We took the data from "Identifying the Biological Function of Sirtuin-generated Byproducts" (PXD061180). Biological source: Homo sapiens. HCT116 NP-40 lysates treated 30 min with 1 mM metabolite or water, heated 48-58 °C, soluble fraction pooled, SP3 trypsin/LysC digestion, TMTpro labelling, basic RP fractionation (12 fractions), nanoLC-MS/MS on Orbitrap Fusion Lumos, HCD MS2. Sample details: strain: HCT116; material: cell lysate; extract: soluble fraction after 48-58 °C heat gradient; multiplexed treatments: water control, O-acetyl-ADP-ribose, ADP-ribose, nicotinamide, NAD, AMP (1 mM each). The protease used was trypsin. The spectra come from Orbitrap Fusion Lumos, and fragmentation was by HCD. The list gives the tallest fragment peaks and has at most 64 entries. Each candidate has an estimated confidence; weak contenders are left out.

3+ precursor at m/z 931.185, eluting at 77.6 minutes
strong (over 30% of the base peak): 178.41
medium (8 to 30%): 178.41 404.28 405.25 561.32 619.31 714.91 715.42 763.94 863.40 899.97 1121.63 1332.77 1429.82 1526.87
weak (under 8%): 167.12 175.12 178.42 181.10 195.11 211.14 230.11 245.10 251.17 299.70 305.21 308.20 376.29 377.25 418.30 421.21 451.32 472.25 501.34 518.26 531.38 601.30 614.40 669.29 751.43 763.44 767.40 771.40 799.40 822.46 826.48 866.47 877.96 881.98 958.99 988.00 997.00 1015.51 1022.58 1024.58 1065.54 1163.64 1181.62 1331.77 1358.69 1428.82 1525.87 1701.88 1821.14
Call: (tmtpro)-VPPPPETPM(ox)PPPLPPTPDQVIVR, probability 0.99
Share of listed intensity explained: 36% | Backbone bonds with an ion: 11 of 22 | Protein match: Splicing factor 3A subunit 1 (SF3A1, Q15459) | Residues: 368-390 | Measured neutral mass: 2790.533 Da | Order not fixed by the main ion series: P3-T7, P8-M9, P12-L13, P15-T16, P17-D18, Q19-V22
Peaks accounted for:
m/z 175.12: y1
m/z 305.21: whole tag
m/z 308.20: int. PPL
m/z 376.29: a1
m/z 404.28: b1
m/z 405.25: int. PPPL
m/z 421.21: int. PPPE
m/z 501.34: b2
m/z 518.26: int. PPPPE
m/z 561.32: y10^2
m/z 614.40: y5
m/z 619.31: int. PPPPET
m/z 669.29: int. PPETPM(ox)
m/z 714.91: y13^2
m/z 763.44: y14^2
m/z 826.48: y7
m/z 1022.58: b7
m/z 1024.58: y9
m/z 1121.63: y10
m/z 1331.77: y12
m/z 1428.82: y13
m/z 1429.82: y13 iso1
m/z 1525.87: y14